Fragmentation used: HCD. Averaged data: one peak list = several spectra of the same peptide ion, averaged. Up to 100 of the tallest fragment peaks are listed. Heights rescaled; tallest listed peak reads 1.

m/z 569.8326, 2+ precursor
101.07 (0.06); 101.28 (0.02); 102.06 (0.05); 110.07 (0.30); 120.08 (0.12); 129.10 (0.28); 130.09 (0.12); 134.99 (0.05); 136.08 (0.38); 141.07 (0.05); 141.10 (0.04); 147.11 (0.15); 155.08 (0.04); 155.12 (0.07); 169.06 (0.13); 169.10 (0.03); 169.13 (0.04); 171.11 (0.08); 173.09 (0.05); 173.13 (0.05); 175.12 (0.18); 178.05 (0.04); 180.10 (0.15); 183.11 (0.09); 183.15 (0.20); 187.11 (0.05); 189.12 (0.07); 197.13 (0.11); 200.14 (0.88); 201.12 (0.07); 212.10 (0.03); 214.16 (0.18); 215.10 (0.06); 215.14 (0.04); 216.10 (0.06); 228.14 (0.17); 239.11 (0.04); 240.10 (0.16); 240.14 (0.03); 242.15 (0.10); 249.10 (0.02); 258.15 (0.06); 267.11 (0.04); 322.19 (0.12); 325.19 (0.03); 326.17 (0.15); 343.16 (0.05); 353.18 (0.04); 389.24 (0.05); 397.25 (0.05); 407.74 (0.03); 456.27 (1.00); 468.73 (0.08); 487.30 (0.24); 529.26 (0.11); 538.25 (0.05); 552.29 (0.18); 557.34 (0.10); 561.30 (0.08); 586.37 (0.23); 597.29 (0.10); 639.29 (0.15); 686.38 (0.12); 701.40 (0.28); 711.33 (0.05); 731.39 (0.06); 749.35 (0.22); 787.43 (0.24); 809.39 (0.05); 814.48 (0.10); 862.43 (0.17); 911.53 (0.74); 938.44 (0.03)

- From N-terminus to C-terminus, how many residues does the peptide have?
  A total of 10 residues.

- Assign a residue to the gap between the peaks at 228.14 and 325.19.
  The observed gap, 97.05, agrees with the residue mass of proline (P), 97.05.

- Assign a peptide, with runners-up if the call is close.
  NIPLDVPSKR
Posterior probability: 99%
Runners-up: -

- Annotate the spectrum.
  int. VP-CO: 169.13
y1+: 175.12
int. DV-CO: 187.11
int. VP: 197.13
a2+: 200.14
int. DV: 215.10
b2+: 228.14
b3+: 325.19
int. PLD: 326.17
y7++: 407.74
y8++: 456.27
y4+: 487.30
y5+: 586.37
y6+: 701.40
y7+: 814.48
y8+: 911.53

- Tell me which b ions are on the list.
  b2 and b3.

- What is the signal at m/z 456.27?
  The m/z 456.27 peak is y8++, meaning the last 8 residues (PLDVPSKR), charge 2+.

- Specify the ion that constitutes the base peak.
  The identity of the m/z 456.27 peak is y8++: the last 8 residues (PLDVPSKR), charge 2+.

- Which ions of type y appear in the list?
  y1, y4, y5, y6, y7 and y8.